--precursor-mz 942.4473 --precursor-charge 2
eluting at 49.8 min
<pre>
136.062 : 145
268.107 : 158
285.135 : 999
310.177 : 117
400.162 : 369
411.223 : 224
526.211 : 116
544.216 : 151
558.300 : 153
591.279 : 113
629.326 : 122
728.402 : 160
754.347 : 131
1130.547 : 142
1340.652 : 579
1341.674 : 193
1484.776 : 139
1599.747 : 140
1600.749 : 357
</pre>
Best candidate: FHDGSPIEASDVAFTYK
Assignment confidence: high
Formula: C86H122N20O28 | Backbone bonds with an ion: 9 of 16 | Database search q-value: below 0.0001 | From protein: ABC transporter, periplasmic substrate-binding protein, hypothetical (BruAb1_0009, Q57G02) | Location: 146-162 | Observed mass: 1882.880 Da | Residues the ladder does not order: F1-H2, G4-S5, P6-I7, E8-D11, Y16-K17
Fragment assignments:
310.18: y2 +YK
411.22: y3 +T
558.30: y4 +F
629.33: y5 +A
728.40: y6 +V
1130.55: y10
1340.65: y12 +PI
1599.75: y15 +DGS
285.14: b2 +FH
400.16: b3 +D
544.22: b5 +GS
754.35: b7 +PI
526.21: b5-H2O

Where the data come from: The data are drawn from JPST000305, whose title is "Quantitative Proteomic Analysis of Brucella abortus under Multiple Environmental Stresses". Species sampled: Brucella abortus. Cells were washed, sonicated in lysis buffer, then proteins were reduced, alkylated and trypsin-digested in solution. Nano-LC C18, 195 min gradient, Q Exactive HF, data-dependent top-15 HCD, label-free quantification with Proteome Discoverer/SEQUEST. Sample conditions: strain: 104-M; material: cells. The digestion used trypsin.